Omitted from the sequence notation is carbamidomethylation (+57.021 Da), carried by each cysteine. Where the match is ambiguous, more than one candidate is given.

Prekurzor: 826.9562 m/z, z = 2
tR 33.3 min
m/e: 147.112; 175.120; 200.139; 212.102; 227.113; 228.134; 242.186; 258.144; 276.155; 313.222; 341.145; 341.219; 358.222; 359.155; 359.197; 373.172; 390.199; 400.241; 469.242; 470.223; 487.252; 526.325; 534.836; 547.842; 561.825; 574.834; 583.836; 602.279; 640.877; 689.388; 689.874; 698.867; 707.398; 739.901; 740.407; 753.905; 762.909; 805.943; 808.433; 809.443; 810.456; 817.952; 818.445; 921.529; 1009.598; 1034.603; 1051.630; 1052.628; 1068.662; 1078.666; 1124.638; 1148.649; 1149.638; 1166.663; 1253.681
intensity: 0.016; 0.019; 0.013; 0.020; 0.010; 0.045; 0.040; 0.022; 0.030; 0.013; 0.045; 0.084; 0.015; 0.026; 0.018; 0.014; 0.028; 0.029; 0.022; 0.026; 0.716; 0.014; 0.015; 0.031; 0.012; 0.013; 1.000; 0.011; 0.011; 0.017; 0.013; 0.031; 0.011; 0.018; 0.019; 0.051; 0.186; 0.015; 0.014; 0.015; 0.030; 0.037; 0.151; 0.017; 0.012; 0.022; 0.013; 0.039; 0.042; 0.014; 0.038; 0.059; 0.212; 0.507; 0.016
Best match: SRRPQVTLLDPNEK 90%
Mods: none | Theoretical neutral mass: 1651.9006 Da | Precursor error: -1.6 ppm | Backbone bonds with an ion: 6 of 13 | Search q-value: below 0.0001 | Organism: Homo sapiens
Peaks accounted for:
mz,ion
147.112,y1
200.139,QV-CO internal
212.102,PN internal
227.113,b2-NH3
228.134,QV internal
258.144,y2-H2O
276.155,y2
341.145,PNE internal
373.172,y3-NH3
390.199,y3
400.241,b3
469.242,y4-H2O
470.223,y4-NH3
487.252,y4
526.325,b9^2+
574.834,b10-H2O^2+
583.836,b10^2+
602.279,y5
689.388,b12^2+
707.398,b6-NH3
753.905,b13^2+
808.433,b7-NH3
817.952,prec-H2O^2+
818.445,prec-NH3^2+
921.529,b8-NH3
1034.603,b9-NH3
1051.630,b9
1148.649,b10-H2O
1149.638,b10-NH3
1166.663,b10
1253.681,y11

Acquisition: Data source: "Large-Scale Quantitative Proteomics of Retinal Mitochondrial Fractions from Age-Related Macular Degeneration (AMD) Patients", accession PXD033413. Organism(s): Homo sapiens. RPE pellets freeze/thawed, differential centrifugation to organelle-enriched fraction; surfactant cocktail extraction, precipitation, on-pellet tryptic digestion; nano-LC (65 cm C18, 180 min) Orbitrap Fusion Lumos DDA, HCD, 240k MS1 (IonStar label-free). Experimental condition: material: retinal pigment epithelium, organelle-enriched fraction; clinical group: early AMD (Minnesota Grading System stage 2). The peptides result from digestion with trypsin. Note that the instrument was Orbitrap Fusion Lumos.